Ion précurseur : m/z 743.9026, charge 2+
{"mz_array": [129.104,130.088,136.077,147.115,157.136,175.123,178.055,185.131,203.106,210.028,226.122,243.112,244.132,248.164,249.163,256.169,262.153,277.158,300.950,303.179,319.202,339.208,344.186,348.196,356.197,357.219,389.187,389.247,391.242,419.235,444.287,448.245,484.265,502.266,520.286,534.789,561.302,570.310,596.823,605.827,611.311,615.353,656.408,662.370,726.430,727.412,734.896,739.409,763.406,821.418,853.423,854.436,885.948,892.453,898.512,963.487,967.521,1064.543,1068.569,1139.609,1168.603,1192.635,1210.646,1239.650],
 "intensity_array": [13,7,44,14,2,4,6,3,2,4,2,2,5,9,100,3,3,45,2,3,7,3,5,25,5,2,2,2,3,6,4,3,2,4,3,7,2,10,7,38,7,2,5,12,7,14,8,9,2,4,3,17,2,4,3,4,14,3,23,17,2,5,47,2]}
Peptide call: YIAATIDKYEATK (confident, 99%)
PTMs: none
Molecular formula: C68H107N15O22
Bond coverage: 12 of 12
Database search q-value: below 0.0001
Peak labels: 129.104 y(1)-H2O+, 130.088 y(1)-NH3+, 136.077 immonium Y, 147.115 y(1)+, 157.136 int IA-CO, 185.131 int IA, 244.132 int DK, 248.164 y(2)+, 249.163 a(2)+, 256.169 int IAA, 277.158 b(2)+, 319.202 y(3)+, 348.196 b(3)+, 357.219 int IDK, 391.242 a(4)+, 419.235 b(4)+, 448.245 y(4)+, 484.265 y(8)++, 520.286 b(5)+, 534.789 y(9)++, 561.302 y(10)-H2O++, 570.310 y(10)++, 596.823 y(11)-H2O++, 605.827 y(11)++, 611.311 y(5)+, 615.353 b(6)-H2O+, 662.370 y(12)++, 734.896 p-H2O++, 739.409 y(6)+, 854.436 y(7)+, 967.521 y(8)+, 1068.569 y(9)+, 1139.609 y(10)+, 1168.603 b(10)+, 1192.635 y(11)-H2O+, 1210.646 y(11)+, 1239.650 b(11)+

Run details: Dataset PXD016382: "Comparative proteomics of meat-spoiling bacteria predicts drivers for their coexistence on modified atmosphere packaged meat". Peptides were produced with trypsin as the protease. The instrument was Q Exactive HF-X, and the fragmentation method was HCD.